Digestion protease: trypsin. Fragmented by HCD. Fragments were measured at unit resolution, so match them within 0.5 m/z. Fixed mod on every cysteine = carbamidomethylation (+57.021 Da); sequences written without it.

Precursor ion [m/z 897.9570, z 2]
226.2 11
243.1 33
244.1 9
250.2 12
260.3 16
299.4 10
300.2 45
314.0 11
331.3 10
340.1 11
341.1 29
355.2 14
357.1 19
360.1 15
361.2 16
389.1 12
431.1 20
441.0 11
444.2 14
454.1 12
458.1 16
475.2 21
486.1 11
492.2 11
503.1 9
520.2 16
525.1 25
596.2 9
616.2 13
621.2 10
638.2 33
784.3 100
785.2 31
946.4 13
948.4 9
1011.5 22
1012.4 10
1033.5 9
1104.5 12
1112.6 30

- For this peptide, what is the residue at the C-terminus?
  Lysine (K)

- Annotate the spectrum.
  * 260.3 = y2 +IK
* 331.3 = y3 +A
* 444.2 = y4 +L
* 616.2 = y6 +GD
* 1112.6 = y11
* 638.2 = y12^2+ +Y
* 243.1 = b3 +NGA
* 357.1 = b4 +N
* 520.2 = b5 +Y
* 226.2 = b3-NH3
* 340.1 = b4-NH3
* 503.1 = b5-NH3
* 492.2 = a5
* 784.3 = b7 or y8
* 1011.5 = y10 or b9

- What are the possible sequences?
  NGANYYTNIPAGDLAIK
ID confidence: 99%

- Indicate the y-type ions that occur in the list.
  y2, y3, y4, y6, y11 and y12.

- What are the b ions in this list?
  b3, b4 and b5.

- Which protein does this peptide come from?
  Trifunctional nucleotide phosphoesterase protein YfkN (yfkN, O34313), residues 434 to 450.